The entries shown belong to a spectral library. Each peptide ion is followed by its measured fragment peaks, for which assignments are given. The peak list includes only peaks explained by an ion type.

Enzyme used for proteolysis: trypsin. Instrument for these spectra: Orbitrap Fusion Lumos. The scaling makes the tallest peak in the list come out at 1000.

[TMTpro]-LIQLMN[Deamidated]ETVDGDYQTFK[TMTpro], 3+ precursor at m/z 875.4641
136.075	209 <imm. Y>
245.075	108 <int. N[Deamidated]E>
247.073	97 <int. MN[Deamidated]>
288.082	134 <int. DGD>
305.214	154 <intact tag>
360.159	111 <int. LMN[Deamidated]>
418.299	363 <b1>
451.319	823 <y1>
531.380	725 <b2>
598.386	533 <y2>
659.441	1000 <b3>
699.433	726 <y3>
772.525	765 <b4>
827.491	123 <y4>
903.560	478 <b5>
990.558	140 <y5>
1018.590	282 <b6>
1147.625	196 <b7>
1162.606	108 <y7>
1230.672	242 <b8-H2O>
1231.659	141 <b8-NH3>
1248.674	179 <b8>
1277.643	103 <y8>
Confidence in the match: near certain, 99%